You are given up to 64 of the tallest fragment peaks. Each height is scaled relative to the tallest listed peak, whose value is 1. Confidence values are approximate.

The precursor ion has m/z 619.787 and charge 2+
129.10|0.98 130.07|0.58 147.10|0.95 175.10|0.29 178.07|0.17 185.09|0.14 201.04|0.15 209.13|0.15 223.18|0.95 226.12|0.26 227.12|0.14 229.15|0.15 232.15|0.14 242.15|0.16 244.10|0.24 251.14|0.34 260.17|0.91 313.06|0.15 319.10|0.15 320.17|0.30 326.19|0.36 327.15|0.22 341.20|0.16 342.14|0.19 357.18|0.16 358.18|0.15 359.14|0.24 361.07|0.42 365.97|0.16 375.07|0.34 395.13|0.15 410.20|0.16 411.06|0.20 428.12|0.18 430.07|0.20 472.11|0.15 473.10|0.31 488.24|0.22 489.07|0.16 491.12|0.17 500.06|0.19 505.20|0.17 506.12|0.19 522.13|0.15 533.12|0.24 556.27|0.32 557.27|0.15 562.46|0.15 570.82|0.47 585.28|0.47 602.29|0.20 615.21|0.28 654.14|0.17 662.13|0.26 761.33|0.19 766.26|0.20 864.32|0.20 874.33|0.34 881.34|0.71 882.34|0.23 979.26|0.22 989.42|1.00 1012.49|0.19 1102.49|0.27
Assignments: y1-H2O (129.10) | y1 (147.10) | y2 (260.17) | b8-H3PO4 (881.34) | precursor-H3PO4^2 (570.82) | y5 (585.28) | y3 (375.07) | b2-H2O (226.12) | b3 (359.14) | b2 (244.10) | b8-H3PO4 M+1 (882.34) | b8 (979.26) | y4 (488.24) | b7 (864.32) | b7-H3PO4 (766.26) | b3-NH3 (342.14) | y9-H3PO4 (1012.49) | b5 (654.14) | b3-H2O (341.20) | y3-H2O (357.18) | y2-H2O (242.15)
Plausible peptides:
* KDDQS[+79.9663]PLDIK, 0.99
PTMs: phosphorylation on S5; Chemical formula: C49H84N13O22P; Theoretical neutral mass: 1237.5591 Da; Source protein: Microtubule-associated protein 2 (Map2, P15146); Location: 1047-1056; Protein's organism: Rattus norvegicus; Neutral mass: 1237.559 Da; Stretches of unproven order: K1-D2, Q4-S5

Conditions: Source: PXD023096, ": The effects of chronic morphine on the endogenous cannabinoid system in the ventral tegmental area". Source species: Rattus norvegicus. The sample: strain: Sprague Dawley; material: ventral tegmental area tissue; extract: RIPA lysate, SDS-PAGE in-gel trypsin digest. The peptides were measured on Orbitrap Fusion Lumos. MS2 resolution: low (0.5 m/z tolerance).